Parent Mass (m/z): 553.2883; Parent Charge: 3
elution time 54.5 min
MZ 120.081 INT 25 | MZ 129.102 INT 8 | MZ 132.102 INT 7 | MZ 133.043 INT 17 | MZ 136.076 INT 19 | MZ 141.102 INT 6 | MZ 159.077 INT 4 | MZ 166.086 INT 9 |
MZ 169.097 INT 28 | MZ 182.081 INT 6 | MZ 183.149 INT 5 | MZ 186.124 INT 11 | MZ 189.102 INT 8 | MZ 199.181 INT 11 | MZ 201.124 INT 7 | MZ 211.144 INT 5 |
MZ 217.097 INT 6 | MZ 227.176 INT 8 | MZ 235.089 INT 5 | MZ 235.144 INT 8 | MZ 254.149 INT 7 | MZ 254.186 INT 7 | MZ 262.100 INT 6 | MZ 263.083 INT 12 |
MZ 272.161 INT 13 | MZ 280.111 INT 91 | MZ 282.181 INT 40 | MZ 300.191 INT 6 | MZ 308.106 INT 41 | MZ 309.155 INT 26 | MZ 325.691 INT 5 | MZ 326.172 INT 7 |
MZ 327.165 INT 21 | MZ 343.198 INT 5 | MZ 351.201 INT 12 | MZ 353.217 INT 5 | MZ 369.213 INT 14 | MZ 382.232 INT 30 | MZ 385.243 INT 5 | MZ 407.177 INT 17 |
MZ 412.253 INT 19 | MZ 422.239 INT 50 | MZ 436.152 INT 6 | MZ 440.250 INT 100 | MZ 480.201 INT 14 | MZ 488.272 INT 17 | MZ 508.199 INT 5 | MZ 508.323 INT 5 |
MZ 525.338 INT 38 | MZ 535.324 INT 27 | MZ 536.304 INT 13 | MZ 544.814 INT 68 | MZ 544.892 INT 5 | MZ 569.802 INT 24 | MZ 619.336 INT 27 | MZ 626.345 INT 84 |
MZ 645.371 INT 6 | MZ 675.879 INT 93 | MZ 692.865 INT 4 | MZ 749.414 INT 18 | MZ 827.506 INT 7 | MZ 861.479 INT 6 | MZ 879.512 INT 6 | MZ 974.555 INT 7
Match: C[Carbamidomethyl]FVYPLDFARTRL (99%)
Chemical formula: C77H116N20O19S; Error: -0.9 ppm; Explained intensity: 45%; Cleavages seen: 6 of 12; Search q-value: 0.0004; Residues whose order the peaks leave open: P5-D7, F8-R12
Peak assignments: 132.102 (y1+), 382.232 (y6++), 544.814 (y9++), 626.345 (y10++), 675.879 (y11++), 749.414 (y12++), 308.106 (b2+), 407.177 (b3+), 186.124 (y3-H2O++), 536.304 (y9-NH3++), 133.043 (a1+), 280.111 (a2+), 183.149 (PL-CO internal), 211.144 (PL internal), 326.172 (PLD internal), 120.081 (imm F), 136.076 (imm Y)

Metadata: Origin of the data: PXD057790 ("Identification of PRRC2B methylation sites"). Biological source: Homo sapiens. Conditions of this sample: strain: HEK 293T; extract: chymotrypsin digest. The proteins underwent chymotrypsin digestion. Setup: Q Exactive, HCD.